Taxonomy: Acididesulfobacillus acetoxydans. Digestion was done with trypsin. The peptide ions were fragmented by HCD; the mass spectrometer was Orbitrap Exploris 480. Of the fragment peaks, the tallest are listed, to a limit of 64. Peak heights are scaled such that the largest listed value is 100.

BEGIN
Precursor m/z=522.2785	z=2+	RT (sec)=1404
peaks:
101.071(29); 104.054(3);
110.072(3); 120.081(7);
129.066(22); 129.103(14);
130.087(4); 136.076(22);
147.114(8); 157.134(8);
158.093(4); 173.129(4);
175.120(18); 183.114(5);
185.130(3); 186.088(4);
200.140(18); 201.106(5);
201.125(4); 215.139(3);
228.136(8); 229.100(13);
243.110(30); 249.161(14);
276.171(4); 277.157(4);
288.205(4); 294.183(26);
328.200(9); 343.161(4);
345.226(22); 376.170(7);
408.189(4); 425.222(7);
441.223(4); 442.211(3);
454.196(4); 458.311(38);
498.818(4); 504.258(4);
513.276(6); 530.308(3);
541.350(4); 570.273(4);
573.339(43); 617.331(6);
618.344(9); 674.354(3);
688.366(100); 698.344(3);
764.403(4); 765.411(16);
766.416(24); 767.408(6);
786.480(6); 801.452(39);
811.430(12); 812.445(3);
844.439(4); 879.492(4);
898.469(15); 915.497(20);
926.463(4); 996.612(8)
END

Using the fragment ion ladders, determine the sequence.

The 2+ precursor ion, m/z 522.2785, has neutral mass 1042.542 Da.

y series, reading in from the C-terminus, initial value water plus a proton (19.018):
y1 175.120: +156.102 = R
y2 288.205: +113.085 = L/I
y3 345.226: +57.021 = G
y4 458.311: +113.085 = L/I
y5 573.339: +115.028 = D
y6 688.366: +115.027 = D
y7 801.452: +113.086 = L/I
y8 915.497: +114.045 = N
Last y -> MH+ (whole peptide): 128.05 = maybe Q, or A + G; order not shown

In the b series, reading runs from the N-terminus and begins at a proton (1.007):
b? 129.066: +128.059 = maybe Q, or A + G; order not shown
b? 243.110: +114.044 = N

From these steps alone: {128.059}NLDDLGLR. Any L could be I.

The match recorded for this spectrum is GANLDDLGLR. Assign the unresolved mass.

The gap of 128.059 is GA, calculated 128.059.
Peptide mass: 1042.541 Da (calculated).

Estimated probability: 99%
Fragment ions: 175.120 [y1+], 288.205 [y2+], 345.226 [y3+], 458.311 [y4+], 573.339 [y5+], 688.366 [y6+], 801.452 [y7+], 915.497 [y8+], 129.066 [b2+], 243.110 [b3+], 158.093 [y1-NH3+], 328.200 [y3-NH3+], 898.469 [y8-NH3+], 454.196 [b5-NH3+], 101.071 [a2+], 513.276 [p-H2O++], 186.088 [internal-AN], 200.140 [internal-NL-CO], 228.136 [internal-NL], 343.161 [internal-NLD]